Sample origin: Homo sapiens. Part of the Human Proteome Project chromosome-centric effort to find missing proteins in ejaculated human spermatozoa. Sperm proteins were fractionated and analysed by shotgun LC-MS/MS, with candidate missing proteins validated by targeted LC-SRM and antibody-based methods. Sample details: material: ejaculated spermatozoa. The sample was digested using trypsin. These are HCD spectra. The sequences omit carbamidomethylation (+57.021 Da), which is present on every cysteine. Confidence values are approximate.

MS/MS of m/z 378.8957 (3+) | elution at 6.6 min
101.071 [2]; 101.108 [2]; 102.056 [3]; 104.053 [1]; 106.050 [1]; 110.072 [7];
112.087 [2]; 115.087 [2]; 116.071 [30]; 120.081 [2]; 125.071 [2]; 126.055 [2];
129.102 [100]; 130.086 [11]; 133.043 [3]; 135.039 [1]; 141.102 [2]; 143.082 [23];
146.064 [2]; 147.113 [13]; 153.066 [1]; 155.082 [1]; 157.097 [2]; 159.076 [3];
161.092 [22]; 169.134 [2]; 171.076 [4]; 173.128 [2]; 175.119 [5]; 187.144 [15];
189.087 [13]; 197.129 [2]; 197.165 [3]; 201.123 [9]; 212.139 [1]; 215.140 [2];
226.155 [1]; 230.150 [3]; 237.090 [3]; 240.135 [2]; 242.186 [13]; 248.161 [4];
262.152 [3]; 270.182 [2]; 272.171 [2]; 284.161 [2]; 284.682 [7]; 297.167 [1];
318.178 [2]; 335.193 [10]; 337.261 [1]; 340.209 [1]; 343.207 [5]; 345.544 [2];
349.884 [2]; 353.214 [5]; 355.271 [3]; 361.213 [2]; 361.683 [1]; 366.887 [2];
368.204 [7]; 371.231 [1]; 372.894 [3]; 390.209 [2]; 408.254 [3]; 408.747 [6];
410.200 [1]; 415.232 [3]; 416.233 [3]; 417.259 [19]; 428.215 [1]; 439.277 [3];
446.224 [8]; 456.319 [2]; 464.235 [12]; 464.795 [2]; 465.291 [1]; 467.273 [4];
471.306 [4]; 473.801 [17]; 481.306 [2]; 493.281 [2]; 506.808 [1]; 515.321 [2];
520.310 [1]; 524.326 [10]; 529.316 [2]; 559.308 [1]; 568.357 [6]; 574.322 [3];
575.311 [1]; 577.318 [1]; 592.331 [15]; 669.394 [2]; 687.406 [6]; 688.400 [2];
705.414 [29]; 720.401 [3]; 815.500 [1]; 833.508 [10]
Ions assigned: 101.108 [immonium K] | 102.056 [immonium E] | 116.071 [y2-NH3++] | 129.102 [y1-H2O+] | 130.086 [y1-NH3+] | 147.113 [y1+] | 161.092 [a2+] | 171.076 [b2-H2O+] | 187.144 [internal TL-CO] | 189.087 [b2+] | 197.129 [internal TL-H2O] | 215.140 [internal TL] | 230.150 [y2-H2O+] | 242.186 [internal LK] | 248.161 [y2+] | 284.161 [b3-H2O+] | 335.193 [y3+] | 349.884 [y9+++] | 353.214 [y6++] | 355.271 [internal LKI] | 371.231 [internal IKE] | 372.894 [precursor-H2O+++] | 408.254 [y7-H2O++] | 408.747 [y7-NH3++] | 417.259 [y7++] | 446.224 [y4-H2O+] | 456.319 [internal TLKI] | 464.235 [y4+] | 464.795 [y8-H2O++] | 465.291 [y8-NH3++] | 473.801 [y8++] | 515.321 [y9-H2O++] | 524.326 [y9++] | 574.322 [y5-H2O+] | 592.331 [y5+] | 687.406 [y6-H2O+] | 705.414 [y6+] | 815.500 [y7-H2O+] | 833.508 [y7+]
ID: STLKIKESTK [99%]
Calculated mass: 1133.6656 Da
Error: -0.3 ppm
Intensity explained: 70%
Backbone bonds with an ion: 9 of 9
From protein: A-kinase anchor protein 3 (AKAP3, O75969)
Position in protein: 216-225
Species: Homo sapiens
Order not shown by the fragments: none